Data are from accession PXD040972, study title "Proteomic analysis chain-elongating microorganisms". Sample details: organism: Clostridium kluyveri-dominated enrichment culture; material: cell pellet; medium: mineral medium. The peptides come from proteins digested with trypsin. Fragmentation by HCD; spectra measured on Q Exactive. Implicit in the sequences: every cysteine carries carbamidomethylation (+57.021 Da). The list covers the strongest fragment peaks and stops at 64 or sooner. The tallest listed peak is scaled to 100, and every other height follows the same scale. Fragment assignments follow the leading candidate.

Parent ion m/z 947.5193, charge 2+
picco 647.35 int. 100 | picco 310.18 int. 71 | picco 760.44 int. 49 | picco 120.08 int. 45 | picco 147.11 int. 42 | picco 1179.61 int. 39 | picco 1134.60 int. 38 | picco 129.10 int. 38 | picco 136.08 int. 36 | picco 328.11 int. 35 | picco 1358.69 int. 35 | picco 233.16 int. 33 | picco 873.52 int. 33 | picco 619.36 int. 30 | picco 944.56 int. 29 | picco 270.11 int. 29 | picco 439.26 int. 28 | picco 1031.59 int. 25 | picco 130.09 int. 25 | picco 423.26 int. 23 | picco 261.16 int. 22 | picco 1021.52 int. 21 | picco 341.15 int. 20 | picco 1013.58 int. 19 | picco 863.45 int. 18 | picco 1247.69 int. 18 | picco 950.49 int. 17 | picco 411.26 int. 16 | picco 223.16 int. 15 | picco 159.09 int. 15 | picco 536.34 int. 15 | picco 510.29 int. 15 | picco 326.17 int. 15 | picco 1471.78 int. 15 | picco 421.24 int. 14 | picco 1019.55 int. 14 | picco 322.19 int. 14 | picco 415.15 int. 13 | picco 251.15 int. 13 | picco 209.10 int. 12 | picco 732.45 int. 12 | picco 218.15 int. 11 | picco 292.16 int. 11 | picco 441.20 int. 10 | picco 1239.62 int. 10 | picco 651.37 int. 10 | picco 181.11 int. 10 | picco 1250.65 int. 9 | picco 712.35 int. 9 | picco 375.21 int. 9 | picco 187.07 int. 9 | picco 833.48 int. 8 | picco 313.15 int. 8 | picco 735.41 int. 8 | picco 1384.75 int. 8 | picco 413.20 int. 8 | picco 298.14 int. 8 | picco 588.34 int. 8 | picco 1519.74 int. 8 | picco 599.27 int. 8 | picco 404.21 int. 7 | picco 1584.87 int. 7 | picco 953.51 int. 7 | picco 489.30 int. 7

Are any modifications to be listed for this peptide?
Yes, namely cyclisation to pyroglutamate on the N-terminus.

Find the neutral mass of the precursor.
That works out to 1893.024 Da: (m/z − 1.00728) × 2.

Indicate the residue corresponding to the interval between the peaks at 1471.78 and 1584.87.
It works out to 113.09, which fits leucine or isoleucine (L/I) (residue mass 113.08).

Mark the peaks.
y1-H2O = 129.10; y1-NH3 = 130.09; imm Y = 136.08; y1 = 147.11; internal AH-CO = 181.11; internal AH = 209.10; internal HI-CO = 223.16; internal HI = 251.15; y2-H2O = 292.16; y2 = 310.18; internal IAH = 322.19; b3 = 326.17; internal PDD = 328.11; a4 = 411.26; internal SPDD = 415.15; b4-H2O = 421.24; y3 = 423.26; b4 = 439.26; internal PDDI = 441.20; b5 = 510.29; y4 = 536.34; a6 = 619.36; b6 = 647.35; y5 = 651.37; a7 = 732.45; b7 = 760.44; y7 = 863.45; b8 = 873.52; b9 = 944.56; y8 = 950.49; b10-H2O = 1013.58; y9 = 1021.52; b10 = 1031.59; y10 = 1134.60; y11 = 1247.69; b13 = 1358.69; y12 = 1384.75; b14 = 1471.78; b15 = 1584.87

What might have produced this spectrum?
[-17.0265]-QITIAHIIASPDDIIYK
Est. probability: 99%
Competing matches: n/a

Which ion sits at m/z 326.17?
The annotation at m/z 326.17 is b3, which stands for the first 3 residues (QIT), charge 1+.